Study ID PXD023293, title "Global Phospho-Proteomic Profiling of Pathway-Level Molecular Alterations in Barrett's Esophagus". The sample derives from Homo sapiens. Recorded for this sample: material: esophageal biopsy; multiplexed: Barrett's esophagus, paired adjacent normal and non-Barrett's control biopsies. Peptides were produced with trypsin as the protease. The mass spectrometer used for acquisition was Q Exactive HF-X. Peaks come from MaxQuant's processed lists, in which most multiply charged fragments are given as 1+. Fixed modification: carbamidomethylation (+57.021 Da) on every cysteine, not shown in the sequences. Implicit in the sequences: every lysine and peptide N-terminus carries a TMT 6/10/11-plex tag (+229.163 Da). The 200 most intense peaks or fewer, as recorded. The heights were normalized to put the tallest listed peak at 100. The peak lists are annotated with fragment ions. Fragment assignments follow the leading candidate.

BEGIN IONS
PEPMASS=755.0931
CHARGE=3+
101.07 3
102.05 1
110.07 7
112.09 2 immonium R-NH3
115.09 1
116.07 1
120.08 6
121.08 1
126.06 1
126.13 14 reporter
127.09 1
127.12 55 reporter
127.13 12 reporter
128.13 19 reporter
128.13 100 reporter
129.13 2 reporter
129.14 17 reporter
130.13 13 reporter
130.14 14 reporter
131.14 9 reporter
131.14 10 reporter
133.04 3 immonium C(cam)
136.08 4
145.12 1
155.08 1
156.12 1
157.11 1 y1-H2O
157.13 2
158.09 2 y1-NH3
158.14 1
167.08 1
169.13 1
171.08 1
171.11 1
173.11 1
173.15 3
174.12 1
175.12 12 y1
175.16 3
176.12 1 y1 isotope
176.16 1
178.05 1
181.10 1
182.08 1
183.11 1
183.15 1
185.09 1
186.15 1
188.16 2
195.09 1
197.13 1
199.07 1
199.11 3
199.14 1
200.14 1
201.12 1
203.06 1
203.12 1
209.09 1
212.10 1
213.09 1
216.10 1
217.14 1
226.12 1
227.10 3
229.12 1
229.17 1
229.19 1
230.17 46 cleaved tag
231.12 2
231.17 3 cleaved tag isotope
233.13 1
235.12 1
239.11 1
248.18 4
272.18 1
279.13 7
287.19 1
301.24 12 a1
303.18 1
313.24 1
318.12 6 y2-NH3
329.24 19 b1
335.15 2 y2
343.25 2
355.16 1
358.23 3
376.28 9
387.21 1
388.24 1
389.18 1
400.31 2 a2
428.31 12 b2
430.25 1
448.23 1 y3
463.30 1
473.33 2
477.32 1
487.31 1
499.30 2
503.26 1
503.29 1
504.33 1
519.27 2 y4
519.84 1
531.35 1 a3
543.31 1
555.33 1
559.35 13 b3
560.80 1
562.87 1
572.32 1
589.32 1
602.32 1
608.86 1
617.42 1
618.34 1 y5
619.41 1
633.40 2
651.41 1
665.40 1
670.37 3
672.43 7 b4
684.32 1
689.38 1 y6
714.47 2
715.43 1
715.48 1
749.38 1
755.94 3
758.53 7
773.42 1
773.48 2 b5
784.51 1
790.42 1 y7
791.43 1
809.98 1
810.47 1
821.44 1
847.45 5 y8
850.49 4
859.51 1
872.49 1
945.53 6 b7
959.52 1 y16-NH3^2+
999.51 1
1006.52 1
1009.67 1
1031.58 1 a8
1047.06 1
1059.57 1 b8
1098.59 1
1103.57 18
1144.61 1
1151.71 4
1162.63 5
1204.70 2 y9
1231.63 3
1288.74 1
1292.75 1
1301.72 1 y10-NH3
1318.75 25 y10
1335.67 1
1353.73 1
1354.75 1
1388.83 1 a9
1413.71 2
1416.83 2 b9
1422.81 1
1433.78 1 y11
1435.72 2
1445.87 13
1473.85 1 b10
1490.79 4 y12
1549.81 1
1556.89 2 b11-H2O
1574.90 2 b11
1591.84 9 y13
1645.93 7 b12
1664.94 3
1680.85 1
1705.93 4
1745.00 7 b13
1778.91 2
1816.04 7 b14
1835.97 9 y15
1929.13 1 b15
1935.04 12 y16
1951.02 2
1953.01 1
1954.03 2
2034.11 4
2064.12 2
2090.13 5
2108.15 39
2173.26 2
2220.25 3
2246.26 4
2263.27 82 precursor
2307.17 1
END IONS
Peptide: VVMITGDNKGTAVAICR
Confidence: 99%
Could also be: none found
Monoisotopic mass: 2262.2594 Da; Error: -0.8 ppm; Intensity explained: 67%; Protein: Sarcoplasmic/endoplasmic reticulum calcium ATPase 3 (ATP2A3, Q93084); Position in protein: 621-637; Organism: Homo sapiens; Observed mass: 2262.257 Da; Order not shown by the fragments: none